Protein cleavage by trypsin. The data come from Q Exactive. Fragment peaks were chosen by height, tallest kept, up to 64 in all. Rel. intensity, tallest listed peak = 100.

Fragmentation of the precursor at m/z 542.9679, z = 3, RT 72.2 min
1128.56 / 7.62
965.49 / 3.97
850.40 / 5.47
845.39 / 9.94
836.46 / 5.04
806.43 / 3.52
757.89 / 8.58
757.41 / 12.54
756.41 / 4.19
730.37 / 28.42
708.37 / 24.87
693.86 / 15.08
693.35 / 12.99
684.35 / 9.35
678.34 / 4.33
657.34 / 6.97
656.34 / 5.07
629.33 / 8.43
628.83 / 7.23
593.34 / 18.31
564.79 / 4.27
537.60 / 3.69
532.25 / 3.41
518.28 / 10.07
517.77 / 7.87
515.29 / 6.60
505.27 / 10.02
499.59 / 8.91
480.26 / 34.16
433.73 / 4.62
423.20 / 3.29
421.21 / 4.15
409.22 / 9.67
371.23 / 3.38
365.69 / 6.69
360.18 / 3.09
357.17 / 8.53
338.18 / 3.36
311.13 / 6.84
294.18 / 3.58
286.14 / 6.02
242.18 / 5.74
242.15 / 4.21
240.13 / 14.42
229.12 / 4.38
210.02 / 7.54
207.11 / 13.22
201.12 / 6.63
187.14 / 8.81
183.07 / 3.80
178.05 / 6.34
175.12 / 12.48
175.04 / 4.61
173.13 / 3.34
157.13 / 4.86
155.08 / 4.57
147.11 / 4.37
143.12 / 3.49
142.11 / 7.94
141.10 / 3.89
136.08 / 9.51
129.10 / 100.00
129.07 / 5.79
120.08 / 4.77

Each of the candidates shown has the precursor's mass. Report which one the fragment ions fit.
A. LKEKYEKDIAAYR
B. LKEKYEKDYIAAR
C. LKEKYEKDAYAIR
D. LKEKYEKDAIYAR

The answer is A, LKEKYEKDIAAYR.

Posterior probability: 99%
Explained peaks:
imm. Y	136.08
y_1	175.12
b_2	242.18
y_2	338.18
b_3	371.23
y_3	409.22
int EKY	421.21
y_4	480.26
y_12(3+)	505.27
b_8(2+)	517.77
y_9(2+)	564.79
y_5	593.34
y_10(2+)	628.83
y_10(2+) iso1	629.33
y_11-18(2+)	684.35
y_11(2+)	693.35
y_6	708.37
y_12(2+)	757.41
y_7	836.46
y_8	965.49
y_9	1128.56